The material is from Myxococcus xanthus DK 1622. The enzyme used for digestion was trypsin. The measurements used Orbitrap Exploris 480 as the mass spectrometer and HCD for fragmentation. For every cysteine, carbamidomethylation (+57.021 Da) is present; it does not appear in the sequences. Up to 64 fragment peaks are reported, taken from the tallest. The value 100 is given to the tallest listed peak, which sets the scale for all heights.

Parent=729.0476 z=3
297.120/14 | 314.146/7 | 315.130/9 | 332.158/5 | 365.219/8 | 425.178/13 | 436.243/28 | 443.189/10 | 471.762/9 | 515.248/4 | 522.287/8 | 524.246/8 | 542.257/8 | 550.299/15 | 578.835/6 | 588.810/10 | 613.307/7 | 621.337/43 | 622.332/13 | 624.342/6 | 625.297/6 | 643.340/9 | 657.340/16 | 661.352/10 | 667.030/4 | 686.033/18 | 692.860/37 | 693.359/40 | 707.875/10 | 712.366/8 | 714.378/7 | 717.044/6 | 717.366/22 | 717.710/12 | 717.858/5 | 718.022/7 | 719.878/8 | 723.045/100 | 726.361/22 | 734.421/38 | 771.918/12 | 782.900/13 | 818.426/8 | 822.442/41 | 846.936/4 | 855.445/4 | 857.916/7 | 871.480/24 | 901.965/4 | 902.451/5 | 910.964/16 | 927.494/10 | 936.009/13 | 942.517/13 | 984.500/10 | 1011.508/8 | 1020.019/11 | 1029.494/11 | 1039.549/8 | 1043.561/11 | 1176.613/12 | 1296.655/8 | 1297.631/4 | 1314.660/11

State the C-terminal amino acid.
Lysine [K].

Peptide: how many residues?
Peptide length = 20 residues.

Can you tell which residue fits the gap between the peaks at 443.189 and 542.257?
The observed gap, 99.068, agrees with the residue mass of valine (V), 99.068.

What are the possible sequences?
EGQQVTKEELTAHLAGQFAK (prob. 99%)

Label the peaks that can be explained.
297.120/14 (b3-H2O) | 314.146/7 (internal GQQ) | 315.130/9 (b3) | 332.158/5 (?) | 365.219/8 (y3) | 425.178/13 (b4-H2O) | 436.243/28 (y8(2+)) | 443.189/10 (b4) | 471.762/9 (y9(2+)) | 515.248/4 (b9(2+)) | 522.287/8 (y10(2+)) | 524.246/8 (b5-H2O) | 542.257/8 (b5) | 550.299/15 (y5) | 578.835/6 (y11(2+)) | 588.810/10 (?) | 613.307/7 (b11-H2O(2+)) | 621.337/43 (y6) | 622.332/13 (?) | 624.342/6 (y17(3+)) | 625.297/6 (b6-H2O) | 643.340/9 (?) | 657.340/16 (?) | 661.352/10 (?) | 667.030/4 (y18(3+)) | 686.033/18 (y19(3+)) | 692.860/37 (?) | 693.359/40 (?) | 707.875/10 (y13(2+)) | 712.366/8 (?) | 714.378/7 (?) | 717.044/6 (?) | 717.366/22 (?) | 717.710/12 (?) | 717.858/5 (?) | 718.022/7 (?) | 719.878/8 (?) | 723.045/100 (precursor-H2O(3+)) | 726.361/22 (b13(2+)) | 734.421/38 (y7) | 771.918/12 (y14(2+)) | 782.900/13 (b14(2+)) | 818.426/8 (b15(2+)) | 822.442/41 (y15(2+)) | 846.936/4 (b16(2+)) | 855.445/4 (?) | 857.916/7 (?) | 871.480/24 (y8) | 901.965/4 (b17-H2O(2+)) | 902.451/5 (b17-NH3(2+)) | 910.964/16 (b17(2+)) | 927.494/10 (y17-NH3(2+)) | 936.009/13 (y17(2+)) | 942.517/13 (y9) | 984.500/10 (b18(2+)) | 1011.508/8 (b19-NH3(2+)) | 1020.019/11 (b19(2+)) | 1029.494/11 (b9) | 1039.549/8 (?) | 1043.561/11 (y10) | 1176.613/12 (?) | 1296.655/8 (b12-H2O) | 1297.631/4 (b12-NH3) | 1314.660/11 (b12)